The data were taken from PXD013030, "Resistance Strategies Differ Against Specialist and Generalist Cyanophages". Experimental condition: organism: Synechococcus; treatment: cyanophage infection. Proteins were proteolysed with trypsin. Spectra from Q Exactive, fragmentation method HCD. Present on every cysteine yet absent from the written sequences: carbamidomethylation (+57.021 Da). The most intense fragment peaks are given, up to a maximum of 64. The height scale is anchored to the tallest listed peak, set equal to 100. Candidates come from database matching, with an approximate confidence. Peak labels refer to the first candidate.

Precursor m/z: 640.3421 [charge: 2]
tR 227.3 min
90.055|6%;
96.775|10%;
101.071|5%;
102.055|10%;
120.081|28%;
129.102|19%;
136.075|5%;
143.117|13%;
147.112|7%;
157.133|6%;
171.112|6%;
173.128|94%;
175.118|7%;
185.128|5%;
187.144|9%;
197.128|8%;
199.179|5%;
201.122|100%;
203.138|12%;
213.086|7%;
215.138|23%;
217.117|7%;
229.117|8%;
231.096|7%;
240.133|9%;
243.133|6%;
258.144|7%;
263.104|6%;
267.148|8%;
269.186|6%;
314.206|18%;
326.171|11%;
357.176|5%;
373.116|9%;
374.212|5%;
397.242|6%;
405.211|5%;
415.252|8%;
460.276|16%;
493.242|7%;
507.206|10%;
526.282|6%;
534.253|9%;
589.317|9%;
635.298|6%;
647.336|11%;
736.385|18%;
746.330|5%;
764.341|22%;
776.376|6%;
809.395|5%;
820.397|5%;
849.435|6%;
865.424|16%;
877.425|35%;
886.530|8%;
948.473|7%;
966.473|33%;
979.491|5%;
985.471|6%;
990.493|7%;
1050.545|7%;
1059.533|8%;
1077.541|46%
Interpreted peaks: b(2) 201.122; a(2) 173.128; b(9) 1077.541; y(8) 966.473; Imm-F 120.081; int IT 215.138; b(3) 314.206; y(6) 736.385; y(7) 865.424; y(4) 460.276; y(2) 203.138; Imm-E 102.055; int TEFE 507.206; y(5) 589.317; int IT-CO 187.144; int EK-H2O 240.133; int EFEK 534.253; b(9)-H2O 1059.533; b(4) 415.252; int IT-H2O 197.128; int TE 231.096; int EK 258.144; int TE-H2O 213.086; b(5)-H2O 526.282; b(4)-H2O 397.242; y(1) 90.055; int EL 243.133; y(2)-H2O 185.128; int FEK 405.211
Candidates, best first: {"SLITEFEKELA": "99%"}
Modified residues: none; Molecular formula: C58H94N12O20; Intensity explained: 64%; Bonds covered: 8 of 10; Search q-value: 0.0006; Termini: one end was not made by the enzyme; Order not fixed by the main ion series: S1-L2, K8-E9